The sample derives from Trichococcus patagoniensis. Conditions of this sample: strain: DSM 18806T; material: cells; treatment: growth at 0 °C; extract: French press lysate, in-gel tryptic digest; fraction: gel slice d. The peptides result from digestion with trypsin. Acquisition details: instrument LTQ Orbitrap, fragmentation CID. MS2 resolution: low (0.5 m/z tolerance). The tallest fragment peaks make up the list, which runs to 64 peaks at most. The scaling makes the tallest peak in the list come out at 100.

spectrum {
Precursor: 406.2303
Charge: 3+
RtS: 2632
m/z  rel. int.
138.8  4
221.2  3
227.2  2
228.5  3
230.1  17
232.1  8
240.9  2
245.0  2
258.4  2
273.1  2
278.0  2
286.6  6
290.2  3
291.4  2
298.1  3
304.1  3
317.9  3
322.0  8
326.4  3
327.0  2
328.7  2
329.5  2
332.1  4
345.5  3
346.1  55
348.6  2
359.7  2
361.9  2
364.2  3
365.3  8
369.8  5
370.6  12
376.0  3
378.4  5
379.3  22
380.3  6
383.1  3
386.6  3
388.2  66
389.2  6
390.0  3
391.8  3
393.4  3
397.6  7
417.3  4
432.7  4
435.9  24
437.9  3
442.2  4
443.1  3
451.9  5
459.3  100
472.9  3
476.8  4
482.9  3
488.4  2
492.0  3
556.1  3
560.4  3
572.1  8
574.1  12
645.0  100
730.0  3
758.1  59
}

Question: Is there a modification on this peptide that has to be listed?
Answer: Yes. What should be reported: oxidation on M1.

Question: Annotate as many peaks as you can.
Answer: 232.1 -> y2; 346.1 -> y3; 459.3 -> y4; 230.1 -> y4^2+; 572.1 -> y5; 322.0 -> y6^2+; 332.1 -> b3; 574.1 -> b5; 645.0 -> b6; 758.1 -> b7; 379.3 -> b7^2+; 435.9 -> b8^2+; 370.6 -> b7-H2O^2+

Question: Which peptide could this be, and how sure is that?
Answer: M(ox)AILEAILNGR [0.99]

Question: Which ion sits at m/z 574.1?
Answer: m/z 574.1 = b5; the first 5 residues (MAILE), charge 1+.

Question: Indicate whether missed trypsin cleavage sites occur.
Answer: No site was missed.

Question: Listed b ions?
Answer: b3, b5, b6, b7 and b8.

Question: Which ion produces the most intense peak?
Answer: For m/z 645.0, the assignment is b6: the first 6 residues (MAILEA), charge 1+.